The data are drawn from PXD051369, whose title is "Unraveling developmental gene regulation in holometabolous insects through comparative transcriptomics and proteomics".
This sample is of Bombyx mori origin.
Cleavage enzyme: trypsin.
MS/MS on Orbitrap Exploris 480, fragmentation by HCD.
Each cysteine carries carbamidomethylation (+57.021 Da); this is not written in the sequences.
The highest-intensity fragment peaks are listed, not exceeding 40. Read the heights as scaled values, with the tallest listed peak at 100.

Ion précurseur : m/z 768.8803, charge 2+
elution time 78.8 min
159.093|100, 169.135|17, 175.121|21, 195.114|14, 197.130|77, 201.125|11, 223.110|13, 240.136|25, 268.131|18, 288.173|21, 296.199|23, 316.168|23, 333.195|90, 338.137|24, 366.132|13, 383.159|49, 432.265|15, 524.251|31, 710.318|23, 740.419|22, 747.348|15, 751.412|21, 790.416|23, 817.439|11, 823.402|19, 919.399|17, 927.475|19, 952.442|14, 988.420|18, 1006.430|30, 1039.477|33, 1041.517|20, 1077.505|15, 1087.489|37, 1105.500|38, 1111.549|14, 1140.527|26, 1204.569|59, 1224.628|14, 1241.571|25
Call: [Delta:H(2)C(2)]-LGVTTSEIADGYER
Probability correct: 85%
Error: -0.5 ppm
Matched intensity: 28%
Source protein: T-complex protein 1 subunit theta (791084, A1YM11)
Species: Bombyx mori
Measured neutral mass: 1535.746 Da
Peak annotations: 175.121: y1 +R | 524.251: y4 +GYE | 710.318: y6 +AD | 823.402: y7 +I | 952.442: y8 +E | 1039.477: y9 +S | 1140.527: y10 +T | 1241.571: y11 +T | 197.130: b2 +[Delta:H(2)C(2)]-LG | 296.199: b3 +V | 169.135: a2